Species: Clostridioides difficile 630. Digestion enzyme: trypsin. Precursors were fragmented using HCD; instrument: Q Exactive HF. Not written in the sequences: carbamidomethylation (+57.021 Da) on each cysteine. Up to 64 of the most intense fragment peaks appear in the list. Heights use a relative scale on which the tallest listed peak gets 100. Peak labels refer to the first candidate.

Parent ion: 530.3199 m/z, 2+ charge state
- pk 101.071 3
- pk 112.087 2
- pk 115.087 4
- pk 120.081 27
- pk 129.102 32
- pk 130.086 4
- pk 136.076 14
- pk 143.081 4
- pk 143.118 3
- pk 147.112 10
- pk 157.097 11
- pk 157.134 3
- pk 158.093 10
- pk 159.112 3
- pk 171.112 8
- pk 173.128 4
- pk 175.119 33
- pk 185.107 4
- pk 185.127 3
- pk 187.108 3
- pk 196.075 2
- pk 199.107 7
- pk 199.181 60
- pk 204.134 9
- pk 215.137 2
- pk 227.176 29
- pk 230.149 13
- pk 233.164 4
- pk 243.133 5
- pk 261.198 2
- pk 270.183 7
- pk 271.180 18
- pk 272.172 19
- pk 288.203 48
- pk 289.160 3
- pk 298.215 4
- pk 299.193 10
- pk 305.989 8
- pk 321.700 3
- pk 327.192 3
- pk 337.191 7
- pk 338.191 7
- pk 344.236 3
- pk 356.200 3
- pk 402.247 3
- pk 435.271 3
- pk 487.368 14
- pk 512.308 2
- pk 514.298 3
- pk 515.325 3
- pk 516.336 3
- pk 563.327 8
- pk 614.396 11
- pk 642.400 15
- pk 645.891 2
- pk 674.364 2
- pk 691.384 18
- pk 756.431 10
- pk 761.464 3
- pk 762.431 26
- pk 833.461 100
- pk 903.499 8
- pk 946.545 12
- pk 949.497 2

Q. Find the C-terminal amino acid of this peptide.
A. Arginine, i.e. R.

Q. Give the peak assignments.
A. 175.119 [y1 +R], 288.203 [y2 +I], 435.271 [y3 +F], 563.327 [y4 +Q], 691.384 [y5 +Q], 762.431 [y6 +A], 833.461 [y7 +A], 946.545 [y8 +L], 227.176 [b2 +LL], 298.215 [b3 +A], 158.093 [y1-NH3], 271.180 [y2-NH3], 674.364 [y5-NH3], 199.181 [a2], 115.087 [internal AA-CO], 143.081 [internal AA], 157.134 [internal LA-CO], 185.127 [internal LA], 101.071 [immonium Q], 112.087 [immonium R-NH3], 120.081 [immonium F]

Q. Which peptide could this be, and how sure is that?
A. LLAAQQFIR (0.99)

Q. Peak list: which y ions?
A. y1, y2, y3, y4, y5, y6, y7 and y8.

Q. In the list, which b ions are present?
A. b2 and b3.

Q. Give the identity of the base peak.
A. The ion observed at m/z 833.461 is y7. It represents the last 7 residues (AAQQFIR), charge 1+.